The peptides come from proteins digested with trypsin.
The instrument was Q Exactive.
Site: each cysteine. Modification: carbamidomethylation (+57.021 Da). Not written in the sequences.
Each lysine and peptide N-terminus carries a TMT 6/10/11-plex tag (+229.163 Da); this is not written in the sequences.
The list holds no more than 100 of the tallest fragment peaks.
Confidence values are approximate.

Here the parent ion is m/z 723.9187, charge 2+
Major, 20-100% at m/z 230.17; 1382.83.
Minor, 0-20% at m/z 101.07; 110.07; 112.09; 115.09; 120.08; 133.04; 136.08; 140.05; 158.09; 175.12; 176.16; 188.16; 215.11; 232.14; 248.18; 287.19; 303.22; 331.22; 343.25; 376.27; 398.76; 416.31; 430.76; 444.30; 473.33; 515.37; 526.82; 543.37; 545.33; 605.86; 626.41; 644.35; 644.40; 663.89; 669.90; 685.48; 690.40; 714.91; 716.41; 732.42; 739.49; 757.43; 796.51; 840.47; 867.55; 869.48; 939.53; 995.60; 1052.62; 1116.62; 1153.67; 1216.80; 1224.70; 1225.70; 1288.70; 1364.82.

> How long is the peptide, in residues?
It has 12 residues.

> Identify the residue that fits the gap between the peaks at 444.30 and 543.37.
The match is valine (V): gap 99.07, residue mass 99.07.

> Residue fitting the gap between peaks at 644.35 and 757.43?
The gap comes to 113.08. The residue that fits is leucine or isoleucine (L/I), residue mass 113.08.

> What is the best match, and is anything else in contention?
1. TLVM[+15.9949]IGAQGVGR, confident

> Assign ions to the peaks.
- tag ion, 230.17
- b1, 331.22
- y9-64, 840.47
- b2, 444.30
- y11-64, 1052.62
- y1, 175.12
- a3, 515.37
- b3, 543.37
- y10-64, 939.53
- b4-64, 626.41
- y8, 757.43
- a1, 303.22
- y7, 644.35
- a2, 416.31
- y1-17, 158.09
- Imm-R-17, 112.09
- b6-64, 796.51
- b7-64, 867.55
- precursor-18(2+), 714.91
- Imm-Q, 101.07
- b4, 690.40
- b5-64, 739.49
- y2-17, 215.11
- b8-64, 995.60
- b9, 1116.62
- y2, 232.14

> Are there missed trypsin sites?
It has none.

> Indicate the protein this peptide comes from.
Membrane palmitoylated protein 2 (NEMVEDRAFT_v1g116416, A7SFE0), residues 311 to 322.

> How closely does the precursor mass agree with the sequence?
The theoretical value, m/z 723.9186, yields a relative error of +0.1 ppm.

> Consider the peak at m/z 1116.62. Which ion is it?
That's b9 at m/z 1116.62, in other words the first 9 residues (TLVMIGAQG), charge 1+.